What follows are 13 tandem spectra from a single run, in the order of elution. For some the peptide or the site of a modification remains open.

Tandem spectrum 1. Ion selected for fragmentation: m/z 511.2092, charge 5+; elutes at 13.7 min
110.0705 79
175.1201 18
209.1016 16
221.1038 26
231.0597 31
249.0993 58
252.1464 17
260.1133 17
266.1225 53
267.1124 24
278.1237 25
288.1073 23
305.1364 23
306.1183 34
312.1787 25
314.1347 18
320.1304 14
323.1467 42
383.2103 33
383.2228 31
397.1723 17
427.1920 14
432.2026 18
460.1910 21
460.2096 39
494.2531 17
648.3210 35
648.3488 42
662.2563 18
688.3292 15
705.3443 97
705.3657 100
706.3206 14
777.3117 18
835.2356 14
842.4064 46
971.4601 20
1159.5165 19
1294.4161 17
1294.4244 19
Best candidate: HQGHSDDDDDDGVSTEHGHQAHR, 0.99
Modifications: none | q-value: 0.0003 | Organism: Mus musculus
Assignments: y6 = 705.3443; imm H = 110.0705; b2-NH3 = 249.0993; b2 = 266.1225; y7 = 842.4064; b3 = 323.1467; b4 = 460.2096; y5 = 648.3210; b3-NH3 = 306.1183; y3 = 383.2103; internal DD = 231.0597; y2 = 312.1787; b3-H2O = 305.1364; y8 = 971.4601; y10 = 1159.5165; b12 = 1294.4244; b6 = 662.2563; y1 = 175.1201; y4-NH3 = 494.2531; internal AH = 209.1016; y6-NH3 = 688.3292

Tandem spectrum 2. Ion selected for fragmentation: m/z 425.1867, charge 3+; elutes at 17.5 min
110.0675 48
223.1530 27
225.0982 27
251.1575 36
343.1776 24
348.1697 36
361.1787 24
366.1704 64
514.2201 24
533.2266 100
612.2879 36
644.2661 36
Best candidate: HIDM[Oxidation]VEGDEGR, 0.90
Modifications: oxidation on M4 | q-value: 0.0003 | Organism: Mus musculus
Assignments: y5 = 533.2266; b3 = 366.1704; b3-H2O = 348.1697; b5 = 612.2879; y6-H2O = 644.2661; a2 = 223.1530; y3-H2O = 343.1776; y3 = 361.1787

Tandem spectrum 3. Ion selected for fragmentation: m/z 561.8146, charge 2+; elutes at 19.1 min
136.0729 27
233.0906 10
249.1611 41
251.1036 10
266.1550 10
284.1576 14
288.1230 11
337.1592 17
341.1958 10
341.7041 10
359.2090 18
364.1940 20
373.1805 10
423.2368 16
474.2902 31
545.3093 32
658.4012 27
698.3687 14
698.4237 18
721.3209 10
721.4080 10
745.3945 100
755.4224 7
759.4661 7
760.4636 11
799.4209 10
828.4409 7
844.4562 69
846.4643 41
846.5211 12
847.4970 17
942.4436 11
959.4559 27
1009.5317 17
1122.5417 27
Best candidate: IYSTLAGNRK, 0.70; alternatively none of these, 0.30
Assignments: y8 = 846.4643; a2 = 249.1611; y5 = 545.3093; imm Y = 136.0729; y6 = 658.4012; y9 = 1009.5317

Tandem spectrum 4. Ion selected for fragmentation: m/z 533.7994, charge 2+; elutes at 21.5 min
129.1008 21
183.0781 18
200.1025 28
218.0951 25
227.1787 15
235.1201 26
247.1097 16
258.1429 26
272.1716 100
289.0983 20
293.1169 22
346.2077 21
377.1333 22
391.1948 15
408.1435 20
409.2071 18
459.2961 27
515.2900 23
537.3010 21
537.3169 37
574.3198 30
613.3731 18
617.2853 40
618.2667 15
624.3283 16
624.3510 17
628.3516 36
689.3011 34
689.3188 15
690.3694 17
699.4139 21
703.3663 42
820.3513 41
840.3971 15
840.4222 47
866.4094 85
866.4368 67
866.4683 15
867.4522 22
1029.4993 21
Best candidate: ILSESPPPAR, 0.90
Modifications: none | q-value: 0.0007 | Organism: Mus musculus
Assignments: y8 = 840.4222; y5 = 537.3169; y6 = 624.3510; b2 = 227.1787

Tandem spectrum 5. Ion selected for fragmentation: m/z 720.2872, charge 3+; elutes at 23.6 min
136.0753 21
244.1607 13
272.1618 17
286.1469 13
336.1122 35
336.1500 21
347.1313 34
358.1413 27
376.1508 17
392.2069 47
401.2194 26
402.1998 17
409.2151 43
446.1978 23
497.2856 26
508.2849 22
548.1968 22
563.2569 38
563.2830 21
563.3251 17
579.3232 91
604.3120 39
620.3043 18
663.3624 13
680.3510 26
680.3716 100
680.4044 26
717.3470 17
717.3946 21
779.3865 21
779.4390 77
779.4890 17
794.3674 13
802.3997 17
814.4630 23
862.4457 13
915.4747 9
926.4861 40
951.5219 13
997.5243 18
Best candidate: unknown

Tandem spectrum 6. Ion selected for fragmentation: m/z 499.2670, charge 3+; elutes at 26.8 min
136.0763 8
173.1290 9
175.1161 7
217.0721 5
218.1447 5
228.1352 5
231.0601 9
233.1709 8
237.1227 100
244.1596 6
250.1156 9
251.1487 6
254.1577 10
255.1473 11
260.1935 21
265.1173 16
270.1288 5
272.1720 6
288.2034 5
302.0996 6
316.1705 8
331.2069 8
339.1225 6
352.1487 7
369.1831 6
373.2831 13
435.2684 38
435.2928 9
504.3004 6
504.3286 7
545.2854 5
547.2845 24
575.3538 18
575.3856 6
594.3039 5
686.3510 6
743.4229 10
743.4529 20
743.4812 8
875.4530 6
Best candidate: no reliable match

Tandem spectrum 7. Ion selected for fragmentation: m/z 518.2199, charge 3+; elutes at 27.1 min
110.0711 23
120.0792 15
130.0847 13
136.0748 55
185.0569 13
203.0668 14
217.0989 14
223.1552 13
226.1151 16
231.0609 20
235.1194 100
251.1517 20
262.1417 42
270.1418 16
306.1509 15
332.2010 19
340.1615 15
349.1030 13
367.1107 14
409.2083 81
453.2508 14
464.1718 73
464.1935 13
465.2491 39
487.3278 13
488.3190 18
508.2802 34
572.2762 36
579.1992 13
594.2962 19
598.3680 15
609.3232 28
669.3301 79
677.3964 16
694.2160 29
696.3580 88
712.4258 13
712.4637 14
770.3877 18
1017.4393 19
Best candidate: unknown

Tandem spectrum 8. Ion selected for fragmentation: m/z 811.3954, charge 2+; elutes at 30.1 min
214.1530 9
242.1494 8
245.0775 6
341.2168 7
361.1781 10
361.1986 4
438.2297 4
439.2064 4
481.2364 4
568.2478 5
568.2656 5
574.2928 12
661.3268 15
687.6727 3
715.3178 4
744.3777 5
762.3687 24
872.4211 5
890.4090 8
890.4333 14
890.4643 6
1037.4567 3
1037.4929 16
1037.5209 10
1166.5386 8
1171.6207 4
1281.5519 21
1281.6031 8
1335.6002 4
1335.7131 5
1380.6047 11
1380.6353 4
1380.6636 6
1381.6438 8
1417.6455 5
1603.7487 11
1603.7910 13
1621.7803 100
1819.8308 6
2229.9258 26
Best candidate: QLVDEFQTSGGVGER, 0.99
Modifications: none | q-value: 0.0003 | Organism: Mus musculus
Assignments: parent = 1621.7803; y8 = 762.3687; y12 = 1281.5519; y10 = 1037.4929; y7 = 661.3268; y9 = 890.4333; y6 = 574.2928; y3 = 361.1781; a2 = 214.1530; b2 = 242.1494; y11 = 1166.5386; b3 = 341.2168; b5-NH3 = 568.2656; y9-H2O = 872.4211; y13 = 1380.6353; b4-H2O = 438.2297; b6-NH3 = 715.3178

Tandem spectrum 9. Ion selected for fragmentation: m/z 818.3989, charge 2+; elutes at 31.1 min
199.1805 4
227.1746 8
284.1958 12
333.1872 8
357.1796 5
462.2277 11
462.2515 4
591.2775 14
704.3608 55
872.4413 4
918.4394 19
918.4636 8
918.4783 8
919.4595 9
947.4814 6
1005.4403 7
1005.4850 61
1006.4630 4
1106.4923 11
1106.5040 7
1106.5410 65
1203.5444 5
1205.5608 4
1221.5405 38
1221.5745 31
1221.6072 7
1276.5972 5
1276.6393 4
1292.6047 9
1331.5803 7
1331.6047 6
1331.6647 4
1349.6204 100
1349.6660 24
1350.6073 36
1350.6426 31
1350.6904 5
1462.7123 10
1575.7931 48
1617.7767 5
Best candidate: not identified

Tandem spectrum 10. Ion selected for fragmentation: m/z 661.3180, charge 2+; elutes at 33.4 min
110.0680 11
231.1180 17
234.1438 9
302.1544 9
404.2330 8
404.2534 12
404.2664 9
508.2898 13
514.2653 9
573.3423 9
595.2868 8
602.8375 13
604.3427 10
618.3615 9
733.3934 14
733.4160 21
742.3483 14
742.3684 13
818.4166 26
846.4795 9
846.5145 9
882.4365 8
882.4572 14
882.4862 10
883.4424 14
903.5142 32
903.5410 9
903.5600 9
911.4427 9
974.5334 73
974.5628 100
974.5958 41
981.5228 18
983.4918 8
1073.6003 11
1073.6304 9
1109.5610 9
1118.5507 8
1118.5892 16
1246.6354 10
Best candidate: not identified

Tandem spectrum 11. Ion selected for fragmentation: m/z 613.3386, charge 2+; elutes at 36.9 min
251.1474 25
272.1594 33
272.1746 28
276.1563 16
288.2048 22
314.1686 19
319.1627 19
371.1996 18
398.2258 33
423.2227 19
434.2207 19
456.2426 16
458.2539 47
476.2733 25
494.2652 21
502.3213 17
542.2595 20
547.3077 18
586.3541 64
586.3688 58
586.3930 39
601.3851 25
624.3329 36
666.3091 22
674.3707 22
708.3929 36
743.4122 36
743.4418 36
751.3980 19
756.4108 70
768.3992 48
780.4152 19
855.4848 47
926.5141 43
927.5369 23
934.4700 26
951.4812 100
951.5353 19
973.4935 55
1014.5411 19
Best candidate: GEIAVNALWPR, 0.99
Modifications: none | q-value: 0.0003
Assignments: y6 = 756.4108; y3 = 458.2539; y7 = 855.4848; y8 = 926.5141; a3 = 272.1594; y2 = 272.1746; b8-NH3 = 751.3980; b4 = 371.1996

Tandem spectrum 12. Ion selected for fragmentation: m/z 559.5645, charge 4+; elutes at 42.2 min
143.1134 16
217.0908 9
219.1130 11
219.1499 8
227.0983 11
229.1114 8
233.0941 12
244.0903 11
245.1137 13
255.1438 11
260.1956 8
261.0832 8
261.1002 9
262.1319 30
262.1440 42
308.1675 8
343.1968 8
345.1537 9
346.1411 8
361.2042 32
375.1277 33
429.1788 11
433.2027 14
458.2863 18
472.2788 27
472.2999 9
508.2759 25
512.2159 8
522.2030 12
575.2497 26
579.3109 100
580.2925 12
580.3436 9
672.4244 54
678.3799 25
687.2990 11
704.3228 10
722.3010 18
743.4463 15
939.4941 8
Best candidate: GIAVHPELFSIDNGLLTPTLK, 0.60; alternatively none of these, 0.40
Assignments: y6 = 672.4244; y2 = 260.1956; y17-NH3++ = 939.4941

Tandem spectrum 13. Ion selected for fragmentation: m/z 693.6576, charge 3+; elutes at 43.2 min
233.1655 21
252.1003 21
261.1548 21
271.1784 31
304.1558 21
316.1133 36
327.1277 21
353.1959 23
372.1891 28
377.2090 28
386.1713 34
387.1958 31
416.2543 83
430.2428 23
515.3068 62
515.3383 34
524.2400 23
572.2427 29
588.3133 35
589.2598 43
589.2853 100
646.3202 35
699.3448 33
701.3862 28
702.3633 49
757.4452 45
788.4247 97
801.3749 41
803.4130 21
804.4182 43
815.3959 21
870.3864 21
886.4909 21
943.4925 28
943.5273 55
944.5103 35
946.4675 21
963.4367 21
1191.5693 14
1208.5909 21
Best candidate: not identified

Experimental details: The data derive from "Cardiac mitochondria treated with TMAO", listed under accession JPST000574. Species: Mus musculus. The study asks whether trimethylamine N-oxide (TMAO), elevated when brown adipose tissue fails in heart failure, impairs cardiac mitochondria. Cardiac mitochondrial fractions from wild-type mice infused with TMAO or PBS were separated by SDS-PAGE; each lane was cut into 7 gel sections and each section digested and injected in duplicate. Cardiac mitochondrial fractions; SDS-PAGE lanes cut into 7 sections, in-gel trypsin digestion; nano-LC (ChromeXP C18 chip, trap and elute, 40 min gradient) coupled to TripleTOF 5600+ via nano-ESI, duplicate injections. Experimental condition: run type: fraction series; material: cardiac mitochondria; extract: SDS-PAGE in-gel tryptic digest. The protease here was trypsin. Mass spectrometer used: TripleTOF 5600.